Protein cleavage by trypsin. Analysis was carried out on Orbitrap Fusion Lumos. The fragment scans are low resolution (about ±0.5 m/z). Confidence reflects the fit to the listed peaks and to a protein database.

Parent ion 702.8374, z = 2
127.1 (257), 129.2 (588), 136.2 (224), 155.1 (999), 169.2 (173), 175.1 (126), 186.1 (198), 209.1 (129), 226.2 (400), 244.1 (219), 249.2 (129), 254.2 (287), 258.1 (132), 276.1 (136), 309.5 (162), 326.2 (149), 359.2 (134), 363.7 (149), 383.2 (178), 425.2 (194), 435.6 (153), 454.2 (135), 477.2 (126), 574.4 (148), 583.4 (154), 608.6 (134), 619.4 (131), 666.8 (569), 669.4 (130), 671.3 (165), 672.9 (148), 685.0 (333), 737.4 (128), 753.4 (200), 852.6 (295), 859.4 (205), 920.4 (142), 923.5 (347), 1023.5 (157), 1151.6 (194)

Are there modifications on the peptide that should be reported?
The answer is yes: oxidation on M9.

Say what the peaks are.
127.1 is a2, 129.2 is y1-H2O, 155.1 is b2, 226.2 is a3, 254.2 is b3, 383.2 is b4, 737.4 is y6, 923.5 is y8, 1151.6 is y10

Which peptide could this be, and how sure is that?
1. GPVEVADNM[Oxidation]ELSK (prob. 0.99)

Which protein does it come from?
Outer kinetochore KNL1 complex subunit KNL1 (KNL1, Q8NG31), residues 1052 to 1064.

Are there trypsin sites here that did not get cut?
No, none.

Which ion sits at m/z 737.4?
m/z 737.4 is labelled y6, which refers to the last 6 residues (NMELSK), charge 1+.